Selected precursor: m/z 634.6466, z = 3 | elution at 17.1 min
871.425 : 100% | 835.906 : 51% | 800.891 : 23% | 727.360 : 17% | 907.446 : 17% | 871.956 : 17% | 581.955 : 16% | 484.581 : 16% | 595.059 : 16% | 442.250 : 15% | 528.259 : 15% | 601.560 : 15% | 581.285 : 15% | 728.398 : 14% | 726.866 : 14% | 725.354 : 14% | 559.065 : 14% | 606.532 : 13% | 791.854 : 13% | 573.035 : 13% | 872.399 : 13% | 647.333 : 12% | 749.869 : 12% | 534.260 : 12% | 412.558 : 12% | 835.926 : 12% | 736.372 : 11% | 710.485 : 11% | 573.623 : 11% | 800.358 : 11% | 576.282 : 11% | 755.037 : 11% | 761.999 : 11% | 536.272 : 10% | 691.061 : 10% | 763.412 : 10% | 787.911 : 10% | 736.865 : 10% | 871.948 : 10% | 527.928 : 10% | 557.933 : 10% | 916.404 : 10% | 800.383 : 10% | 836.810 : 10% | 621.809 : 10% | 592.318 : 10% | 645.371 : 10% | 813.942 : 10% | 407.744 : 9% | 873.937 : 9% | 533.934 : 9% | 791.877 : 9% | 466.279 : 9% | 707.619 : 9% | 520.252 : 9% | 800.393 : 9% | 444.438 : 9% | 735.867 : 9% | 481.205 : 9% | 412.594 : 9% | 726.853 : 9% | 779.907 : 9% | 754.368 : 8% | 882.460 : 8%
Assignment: LHKSFVEVNEEGTEAAAA
How sure: 45%
Alternative assignments: IHKSFVEVNEEGTEAAAA - 45%
Mass alone cannot separate the I and L versions.
Peak assignments for the leading candidate: 466.279 b4 | 592.318 b10 2+ | 726.866 b13-H2O 2+ | 727.360 b13-NH3 2+ | 735.867 b13 2+ | 736.372 b13 2+ isotope | 791.877 b14-NH3 2+ | 800.383 b14 2+ | 835.906 b15 2+ | 871.425 b16 2+

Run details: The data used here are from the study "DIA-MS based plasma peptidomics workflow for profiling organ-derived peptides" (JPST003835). organism=Mus musculus. Recorded for this sample: material: liver; extract: endogenous peptide extract. Take into account that no protease digestion was applied to these peptides. The measurements were made on timsTOF HT.